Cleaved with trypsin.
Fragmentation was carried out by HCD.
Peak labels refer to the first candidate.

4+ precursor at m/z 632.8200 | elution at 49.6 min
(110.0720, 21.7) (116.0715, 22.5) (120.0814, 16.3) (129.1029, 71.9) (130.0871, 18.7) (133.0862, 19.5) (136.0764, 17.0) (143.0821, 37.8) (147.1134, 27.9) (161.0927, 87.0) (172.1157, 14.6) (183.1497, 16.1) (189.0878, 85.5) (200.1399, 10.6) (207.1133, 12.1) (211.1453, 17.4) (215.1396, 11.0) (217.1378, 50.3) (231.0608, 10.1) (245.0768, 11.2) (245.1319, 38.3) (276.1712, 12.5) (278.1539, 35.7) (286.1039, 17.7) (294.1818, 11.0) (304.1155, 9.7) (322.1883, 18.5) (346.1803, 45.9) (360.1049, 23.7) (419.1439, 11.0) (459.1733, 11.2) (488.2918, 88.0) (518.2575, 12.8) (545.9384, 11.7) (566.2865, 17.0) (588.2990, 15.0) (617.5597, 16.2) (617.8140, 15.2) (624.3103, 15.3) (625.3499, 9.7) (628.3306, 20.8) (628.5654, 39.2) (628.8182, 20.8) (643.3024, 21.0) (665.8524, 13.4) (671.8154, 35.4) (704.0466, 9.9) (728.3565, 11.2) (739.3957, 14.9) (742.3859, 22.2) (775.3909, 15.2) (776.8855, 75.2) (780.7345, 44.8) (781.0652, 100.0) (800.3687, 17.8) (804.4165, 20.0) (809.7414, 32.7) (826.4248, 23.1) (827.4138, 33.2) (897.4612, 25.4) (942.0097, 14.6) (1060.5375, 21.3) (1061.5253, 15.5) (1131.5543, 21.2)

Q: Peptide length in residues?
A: 22 residues in total.

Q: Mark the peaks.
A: 147.1134 (y1 +K), 278.1539 (y2 +M), 488.2918 (y4 +PI), 625.3499 (y5 +H), 739.3957 (y6 +N), 826.4248 (y7 +S), 897.4612 (y8 +A), 1060.5375 (y9 +Y), 1131.5543 (y10 +A), 566.2865 (y10++), 665.8524 (y12++ +AK), 704.0466 (y18+++), 742.3859 (y19+++ +D), 780.7345 (y20+++ +D), 809.7414 (y21+++ +S), 189.0878 (b2 +TS), 304.1155 (b3 +D), 419.1439 (b4 +D), 129.1029 (y1-H2O), 130.0871 (y1-NH3), 286.1039 (b3-H2O), 161.0927 (a2), 628.5654 (precursor-NH3++++), 183.1497 (int(PI-CO)), 200.1399 (int(AK)), 211.1453 (int(PI)), 217.1378 (int(IM-CO)), 231.0608 (int(DD)), 245.0768 (int(DE)), 245.1319 (int(IM)), 276.1712 (int(FK)), 360.1049 (int(DDE)), 459.1733 (int(DDEV)), 110.0720 (imm H), 120.0814 (imm F), 136.0764 (imm Y), 628.8182 (precursor-NH3++++ isotope), 781.0652 (y20+++ isotope)

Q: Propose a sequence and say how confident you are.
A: TSDDEVFKYLAKAYASNHPIMK
Reliability: 99%

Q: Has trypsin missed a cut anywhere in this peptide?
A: n = 2; after K8 and K12.

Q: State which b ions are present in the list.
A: b2, b3 and b4.

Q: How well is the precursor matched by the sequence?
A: The theoretical value, m/z 632.8177, yields a relative error of +3.6 ppm.